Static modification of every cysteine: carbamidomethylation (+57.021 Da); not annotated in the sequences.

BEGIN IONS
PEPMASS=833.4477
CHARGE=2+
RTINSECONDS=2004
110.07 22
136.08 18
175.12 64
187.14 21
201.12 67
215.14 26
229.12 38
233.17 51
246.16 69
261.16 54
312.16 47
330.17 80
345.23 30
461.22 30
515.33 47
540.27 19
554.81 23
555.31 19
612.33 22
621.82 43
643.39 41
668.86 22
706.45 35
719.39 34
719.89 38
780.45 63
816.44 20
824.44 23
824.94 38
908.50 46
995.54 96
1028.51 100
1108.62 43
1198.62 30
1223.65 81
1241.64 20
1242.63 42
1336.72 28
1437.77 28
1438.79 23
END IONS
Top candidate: EVTLDLSQHQGIAVR [99%]
PTMs: none
Matched intensity: 65%
Cleavages seen: 11 of 14
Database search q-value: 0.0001
Protein match: Sulfhydryl oxidase (QSOX1, F1MM32)
Residues: 203-217
Organism: Bos taurus
Precursor neutral mass: 1664.881 Da
Annotation:
175.12 y1
345.23 y3
515.33 y5
643.39 y6
780.45 y7
908.50 y8
995.54 y9
1108.62 y10
554.81 y10++
1223.65 y11
612.33 y11++
1336.72 y12
1437.77 y13
719.39 y13++
229.12 b2
330.17 b3
312.16 b3-H2O
540.27 b5-H2O
201.12 a2
824.44 p-H2O++
187.14 internal TL-CO
215.14 internal TL
110.07 immonium H
719.89 y13++ isotope
824.94 p-H2O++ isotope

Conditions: The sample under study is from Bos taurus. Proteolysis: trypsin. MS/MS on Q Exactive HF, fragmentation by HCD.